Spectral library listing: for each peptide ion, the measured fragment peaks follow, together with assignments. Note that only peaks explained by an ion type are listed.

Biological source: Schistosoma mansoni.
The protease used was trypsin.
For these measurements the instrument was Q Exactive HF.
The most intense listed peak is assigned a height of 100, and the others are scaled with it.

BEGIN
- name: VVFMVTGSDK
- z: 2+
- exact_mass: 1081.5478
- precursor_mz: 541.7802
84.081[17] imm K-NH3
104.053[3] imm M
120.081[27] imm F
129.102[28] y1-H2O
130.086[10] y1-NH3
147.112[30] y1
171.149[72] a2
173.128[5] int VT-CO
199.143[31] b2
201.122[10] int VT
219.149[2] int VF-CO
231.115[1] int MV
247.143[2] int VF
251.121[19] int FM-CO
262.139[9] y2
279.116[19] int FM
346.212[8] b3
349.170[9] y3
361.135[7] int TGSD
378.183[6] int VFM
388.181[2] y4-H2O
406.193[26] y4
489.228[5] y5-H2O
507.240[49] y5
606.309[61] y6
737.349[37] y7
866.405[3] y8-H2O
884.416[100] y8
983.481[5] y9
END
P(correct): 99%